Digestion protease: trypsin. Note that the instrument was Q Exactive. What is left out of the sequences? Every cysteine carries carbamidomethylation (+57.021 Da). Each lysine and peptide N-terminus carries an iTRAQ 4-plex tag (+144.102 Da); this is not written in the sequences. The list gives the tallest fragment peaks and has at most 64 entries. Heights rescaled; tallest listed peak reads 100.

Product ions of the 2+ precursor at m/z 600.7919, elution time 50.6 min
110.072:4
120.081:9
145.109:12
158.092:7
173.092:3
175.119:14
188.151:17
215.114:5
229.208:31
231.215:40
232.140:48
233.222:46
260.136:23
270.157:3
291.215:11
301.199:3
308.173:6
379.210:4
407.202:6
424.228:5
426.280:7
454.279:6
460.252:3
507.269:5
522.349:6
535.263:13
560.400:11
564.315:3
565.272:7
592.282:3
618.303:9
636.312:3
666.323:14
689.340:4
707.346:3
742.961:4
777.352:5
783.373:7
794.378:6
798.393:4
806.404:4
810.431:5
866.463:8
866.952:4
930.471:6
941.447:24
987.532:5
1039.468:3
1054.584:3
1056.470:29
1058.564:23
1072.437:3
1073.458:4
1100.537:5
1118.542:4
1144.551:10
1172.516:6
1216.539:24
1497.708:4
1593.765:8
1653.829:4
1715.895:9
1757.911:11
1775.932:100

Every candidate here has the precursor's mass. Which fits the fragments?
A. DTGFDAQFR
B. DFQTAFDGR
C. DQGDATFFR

(B)

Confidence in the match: 99%
Assignments: 120.081 is imm(F); 145.109 is whole tag; 158.092 is y(1)-NH3; 175.119 is y(1); 215.114 is y(2)-NH3; 232.140 is y(2); 260.136 is b(1); 379.210 is a(2); 407.202 is b(2); 507.269 is a(3); 535.263 is b(3); 565.272 is y(5); 592.282 is p-NH3++; 618.303 is b(4)-H2O; 636.312 is b(4); 666.323 is y(6); 689.340 is b(5)-H2O; 707.346 is b(5); 777.352 is y(7)-NH3; 794.378 is y(7); 941.447 is y(8)